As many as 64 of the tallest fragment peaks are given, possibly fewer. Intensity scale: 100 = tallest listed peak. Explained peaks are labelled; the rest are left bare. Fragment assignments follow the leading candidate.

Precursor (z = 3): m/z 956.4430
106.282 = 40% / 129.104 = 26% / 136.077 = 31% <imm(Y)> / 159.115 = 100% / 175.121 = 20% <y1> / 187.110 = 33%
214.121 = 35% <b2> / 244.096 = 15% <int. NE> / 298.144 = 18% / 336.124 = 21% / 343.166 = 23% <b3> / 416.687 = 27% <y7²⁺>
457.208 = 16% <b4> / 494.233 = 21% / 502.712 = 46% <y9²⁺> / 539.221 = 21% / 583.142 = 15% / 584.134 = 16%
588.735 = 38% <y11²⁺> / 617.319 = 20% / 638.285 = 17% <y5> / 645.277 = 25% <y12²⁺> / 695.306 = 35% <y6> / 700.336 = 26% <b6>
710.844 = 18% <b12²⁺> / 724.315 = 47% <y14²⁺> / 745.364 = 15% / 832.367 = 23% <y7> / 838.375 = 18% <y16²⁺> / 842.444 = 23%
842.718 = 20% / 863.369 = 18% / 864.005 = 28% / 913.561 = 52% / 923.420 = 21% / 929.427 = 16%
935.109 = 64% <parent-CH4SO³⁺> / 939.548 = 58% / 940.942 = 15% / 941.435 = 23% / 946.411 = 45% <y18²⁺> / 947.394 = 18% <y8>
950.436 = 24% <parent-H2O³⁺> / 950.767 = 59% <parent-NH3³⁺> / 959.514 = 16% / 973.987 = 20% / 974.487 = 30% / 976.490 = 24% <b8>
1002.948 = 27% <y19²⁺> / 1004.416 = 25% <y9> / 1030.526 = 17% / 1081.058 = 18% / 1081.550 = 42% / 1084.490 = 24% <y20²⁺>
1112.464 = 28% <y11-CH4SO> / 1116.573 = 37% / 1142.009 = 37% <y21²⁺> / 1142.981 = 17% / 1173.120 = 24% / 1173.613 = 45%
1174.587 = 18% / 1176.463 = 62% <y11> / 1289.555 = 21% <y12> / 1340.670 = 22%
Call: VNENKDYLSELDSAIGDGDHGMNM[+15.9949]AR
Estimated confidence: tentative
Alternatives: VNENKDYLSELDSAIGDGDHGM[+15.9949]NMAR - doubtful
Localization is not certain.
Source protein: phosphoenolpyruvate--glycerone phosphotransferase (dhaL, A0AAW9K7H3); Location: 17-42; Taxon: Carnobacterium maltaromaticum; Measured neutral mass: 2866.307 Da

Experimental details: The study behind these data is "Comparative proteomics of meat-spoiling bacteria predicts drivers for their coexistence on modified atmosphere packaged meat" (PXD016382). Recorded for this sample: material: bacterial cells; medium: meat simulation medium; time: exponential growth phase. The protein sample was treated with trypsin for digestion. Peptides were fragmented with HCD and the spectra were recorded on Q Exactive HF-X.